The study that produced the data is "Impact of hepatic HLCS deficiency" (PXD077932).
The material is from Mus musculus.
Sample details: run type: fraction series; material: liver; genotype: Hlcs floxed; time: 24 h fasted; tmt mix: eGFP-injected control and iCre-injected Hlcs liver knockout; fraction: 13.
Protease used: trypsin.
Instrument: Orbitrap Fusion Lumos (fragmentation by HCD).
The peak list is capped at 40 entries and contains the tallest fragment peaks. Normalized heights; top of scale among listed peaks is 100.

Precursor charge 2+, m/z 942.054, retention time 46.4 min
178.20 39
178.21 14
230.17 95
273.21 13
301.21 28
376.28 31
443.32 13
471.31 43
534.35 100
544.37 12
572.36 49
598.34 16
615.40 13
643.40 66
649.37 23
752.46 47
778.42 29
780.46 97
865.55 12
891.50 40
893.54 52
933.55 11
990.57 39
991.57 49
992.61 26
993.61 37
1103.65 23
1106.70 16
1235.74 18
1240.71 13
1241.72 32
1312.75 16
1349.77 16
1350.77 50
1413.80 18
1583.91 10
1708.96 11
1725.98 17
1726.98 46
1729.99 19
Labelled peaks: 376.28 [y1 +K[+229.1629]]; 534.35 [y3 +GT]; 649.37 [y4 +D]; 778.42 [y5 +E]; 891.50 [y6 +L]; 990.57 [y7 +V]; 1103.65 [y8 +I]; 1240.71 [y9 +H]; 301.21 [b1 +[+229.1629]-A]; 471.31 [b2 +K[+42.0106]]; 572.36 [b3 +T]; 643.40 [b4 +A]; 780.46 [b5 +H]; 893.54 [b6 +I]; 992.61 [b7 +V]; 1349.77 [b10 +LED]; 273.21 [a1]; 443.32 [a2]; 544.37 [a3]; 615.40 [a4]; 752.46 [a5]; 865.55 [a6]; 230.17 [intact tag]
Match: [+229.1629]-AK[+42.0106]TAHIVLEDGTK[+229.1629]
Reliability: 90%
Mods: a TMT 6/10/11-plex tag on the N-terminus, acetylation on K2 and a TMT 6/10/11-plex tag on K13; Molecular formula: C78[13C]8H145N19[15N]2O25; Matched intensity: 68%; Species: Mus musculus; Neutral mass: 1882.093 Da; Residues the ladder does not order: G11-T12